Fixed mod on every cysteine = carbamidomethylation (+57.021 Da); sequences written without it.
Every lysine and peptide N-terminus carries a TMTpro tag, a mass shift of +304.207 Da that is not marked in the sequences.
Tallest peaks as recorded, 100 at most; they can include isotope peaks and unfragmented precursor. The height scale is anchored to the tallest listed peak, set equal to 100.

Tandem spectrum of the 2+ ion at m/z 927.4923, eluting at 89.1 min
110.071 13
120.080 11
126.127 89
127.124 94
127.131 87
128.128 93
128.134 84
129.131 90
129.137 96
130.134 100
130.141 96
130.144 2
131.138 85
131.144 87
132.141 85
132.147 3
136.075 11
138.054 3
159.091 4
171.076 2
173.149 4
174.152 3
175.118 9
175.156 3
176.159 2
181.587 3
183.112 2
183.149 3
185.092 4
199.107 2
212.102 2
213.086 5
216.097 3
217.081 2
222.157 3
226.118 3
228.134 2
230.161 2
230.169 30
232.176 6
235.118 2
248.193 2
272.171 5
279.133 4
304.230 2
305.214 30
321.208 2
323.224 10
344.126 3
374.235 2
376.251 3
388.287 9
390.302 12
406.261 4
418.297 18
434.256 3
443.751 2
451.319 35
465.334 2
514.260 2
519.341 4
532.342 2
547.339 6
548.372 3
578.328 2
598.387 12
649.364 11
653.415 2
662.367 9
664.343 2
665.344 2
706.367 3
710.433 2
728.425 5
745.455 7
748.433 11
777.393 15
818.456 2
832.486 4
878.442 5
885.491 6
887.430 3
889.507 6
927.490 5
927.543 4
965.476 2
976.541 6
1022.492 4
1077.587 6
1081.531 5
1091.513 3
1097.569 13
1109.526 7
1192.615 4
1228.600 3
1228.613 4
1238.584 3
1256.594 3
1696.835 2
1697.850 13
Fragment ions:
ion	m/z
y1 +K	451.319
y2 +F	598.387
y3 +F	745.455
y4 +S	832.486
y5 +G	889.507
y6 +S	976.541
y7 +T	1077.587
y8 +D	1192.615
b1 +L	418.297
b2 +E	547.339
b3 +D	662.367
b4 +D	777.393
b5 +T	878.442
b6 +S	965.476
b7 +G	1022.492
b8 +S	1109.526
b9 +F	1256.594
y3-NH3	728.425
b8-H2O	1091.513
b9-H2O	1238.584
a1	390.302
a2	519.341
a8	1081.531
a9	1228.600
p++	927.490
immonium F	120.080
intact tag	305.214
reporter	126.127
reporter	127.124
reporter	127.131
reporter	128.128
reporter	128.134
reporter	129.131
reporter	129.137
reporter	130.134
reporter	130.141
reporter	130.144
reporter	131.138
reporter	131.144
reporter	132.141
reporter	132.147
Proposed peptide: LEDDTSGSFFK
Probability correct: 99%
Modified residues: only the fixed ones
Calculated mass: 1852.9704 Da
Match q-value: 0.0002
From protein: Protein transport protein Sec16A (Sec16a, E9QAT4)
Residues: 576-586
Protein's organism: Mus musculus
Residues whose order the peaks leave open: none

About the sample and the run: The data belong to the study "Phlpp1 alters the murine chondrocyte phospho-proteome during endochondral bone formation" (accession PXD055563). Organism(s): Mus musculus. Experimental condition: material: chondrocytes; extract: total protein (unenriched); fraction: 01. The proteins had been digested by trypsin. The experiment used Orbitrap Fusion Lumos as its mass spectrometer.